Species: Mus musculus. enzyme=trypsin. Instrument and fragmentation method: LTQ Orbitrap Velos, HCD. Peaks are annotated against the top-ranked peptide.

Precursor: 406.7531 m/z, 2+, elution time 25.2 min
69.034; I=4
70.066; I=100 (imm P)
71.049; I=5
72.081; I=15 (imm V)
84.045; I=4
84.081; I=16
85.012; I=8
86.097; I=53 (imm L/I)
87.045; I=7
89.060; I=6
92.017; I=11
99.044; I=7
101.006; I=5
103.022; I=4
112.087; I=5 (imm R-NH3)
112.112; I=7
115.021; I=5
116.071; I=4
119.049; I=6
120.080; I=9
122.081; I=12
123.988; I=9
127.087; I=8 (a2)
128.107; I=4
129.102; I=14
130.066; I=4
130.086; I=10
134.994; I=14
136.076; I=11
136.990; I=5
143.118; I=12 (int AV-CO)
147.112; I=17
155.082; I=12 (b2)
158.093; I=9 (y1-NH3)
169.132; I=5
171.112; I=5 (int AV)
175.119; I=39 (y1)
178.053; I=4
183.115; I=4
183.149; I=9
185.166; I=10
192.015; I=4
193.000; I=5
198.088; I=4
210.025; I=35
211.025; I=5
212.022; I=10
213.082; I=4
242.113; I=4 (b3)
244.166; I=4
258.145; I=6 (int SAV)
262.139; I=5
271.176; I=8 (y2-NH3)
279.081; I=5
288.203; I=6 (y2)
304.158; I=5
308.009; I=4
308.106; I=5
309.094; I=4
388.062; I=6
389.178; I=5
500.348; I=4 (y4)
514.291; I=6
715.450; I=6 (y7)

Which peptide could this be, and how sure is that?
- PGSAVLLR, very strong, 98%

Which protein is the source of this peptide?
Isoform 7 of Regulating synaptic membrane exocytosis protein 1 (Rims1, Q99NE5-7), residues 492 to 499; it is shared, with other genes numbering 1.

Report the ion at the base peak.
The peak at m/z 70.066 comes from imm P, that is, the immonium ion of proline.

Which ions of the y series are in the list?
y1, y2, y4 and y7.